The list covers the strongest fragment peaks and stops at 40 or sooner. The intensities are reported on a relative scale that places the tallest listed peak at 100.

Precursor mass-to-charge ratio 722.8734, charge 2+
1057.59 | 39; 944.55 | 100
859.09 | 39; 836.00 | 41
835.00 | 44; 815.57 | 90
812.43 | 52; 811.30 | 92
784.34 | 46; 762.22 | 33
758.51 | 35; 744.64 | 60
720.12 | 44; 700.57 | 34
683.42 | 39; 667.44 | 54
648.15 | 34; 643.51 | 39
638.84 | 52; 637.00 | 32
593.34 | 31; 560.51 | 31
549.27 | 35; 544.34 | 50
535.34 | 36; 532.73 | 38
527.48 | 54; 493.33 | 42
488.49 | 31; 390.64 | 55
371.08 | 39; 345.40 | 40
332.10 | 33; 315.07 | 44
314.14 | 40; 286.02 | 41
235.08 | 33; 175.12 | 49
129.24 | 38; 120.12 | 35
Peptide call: NGTDLEATVAQAVR
ID confidence: 99%
Chemical formula: C59H101N19O23
Monoisotopic mass: 1443.7318 Da
Backbone bonds with an ion: 8 of 13
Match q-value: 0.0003
Measured neutral mass: 1443.732 Da
Residues whose order the peaks leave open: N1-D4, A10-Q11, A12-V13
Matched peaks: 175.12 -> y_1, 345.40 -> y_3, 544.34 -> y_5, 643.51 -> y_6, 744.64 -> y_7, 815.57 -> y_8, 944.55 -> y_9, 1057.59 -> y_10

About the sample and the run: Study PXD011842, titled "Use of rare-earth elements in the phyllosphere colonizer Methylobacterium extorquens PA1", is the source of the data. Sampled organism(s): Methylorubrum extorquens PA1. Digestion of the proteins employed trypsin. Fragmentation: HCD; instrument: Orbitrap Fusion. Fragment m/z values are accurate only to about 0.5.